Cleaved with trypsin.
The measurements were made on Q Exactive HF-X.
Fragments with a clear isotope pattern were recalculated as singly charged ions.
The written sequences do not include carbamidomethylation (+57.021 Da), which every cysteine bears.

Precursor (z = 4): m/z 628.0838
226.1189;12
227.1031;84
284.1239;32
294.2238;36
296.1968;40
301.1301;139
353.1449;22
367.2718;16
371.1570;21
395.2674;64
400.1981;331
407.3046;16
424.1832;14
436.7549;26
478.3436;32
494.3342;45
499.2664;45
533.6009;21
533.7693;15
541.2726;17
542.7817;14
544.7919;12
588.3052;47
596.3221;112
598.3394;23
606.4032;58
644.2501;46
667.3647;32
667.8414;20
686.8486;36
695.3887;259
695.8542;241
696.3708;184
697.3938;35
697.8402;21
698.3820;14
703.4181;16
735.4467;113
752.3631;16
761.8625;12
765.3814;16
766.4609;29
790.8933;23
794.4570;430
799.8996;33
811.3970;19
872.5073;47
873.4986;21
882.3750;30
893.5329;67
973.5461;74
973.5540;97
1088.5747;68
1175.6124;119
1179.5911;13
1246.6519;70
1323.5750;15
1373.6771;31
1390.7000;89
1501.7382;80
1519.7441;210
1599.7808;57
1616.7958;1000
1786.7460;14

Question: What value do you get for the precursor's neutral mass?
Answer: (m/z − 1.00728) × 4 = 2508.306 Da.

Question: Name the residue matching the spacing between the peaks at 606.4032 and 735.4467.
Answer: The observed gap, 129.0435, agrees with the residue mass of glutamate (E), 129.0426.

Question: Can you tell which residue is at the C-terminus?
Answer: R (arginine).

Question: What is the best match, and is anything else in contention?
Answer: YHVPVVVVPEGSASDTHEQAILR(+6) (confident)

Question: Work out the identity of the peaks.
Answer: 1616.80 y15, 794.46 b7, 400.20 b3, 695.39 b6, 695.85 y13++, 1519.74 y14, 301.13 b2, 1175.61 y10, 735.45 y6, 596.32 b5, 973.55 y8, 1390.70 y13, 227.10 int PE, 1501.74 y14-H2O, 1246.65 y11, 1088.57 y9, 893.53 b8, 395.27 int VPVV, 606.40 y5, 1599.78 y15-NH3, 872.51 y7, 588.31 y10++, 494.33 int PVVVV, 296.20 int VPV, 686.85 y13-H2O++, 294.22 y2, 799.90 y15-H2O++, 478.34 y4, 284.12 int PEG, 1373.68 y13-NH3, 766.46 a7, 436.75 y7++, 371.16 int PEGS, 407.30 y3, 544.79 y9++

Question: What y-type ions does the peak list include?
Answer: y2, y3, y4, y5, y6, y7, y8, y9, y10, y11, y13, y14 and y15.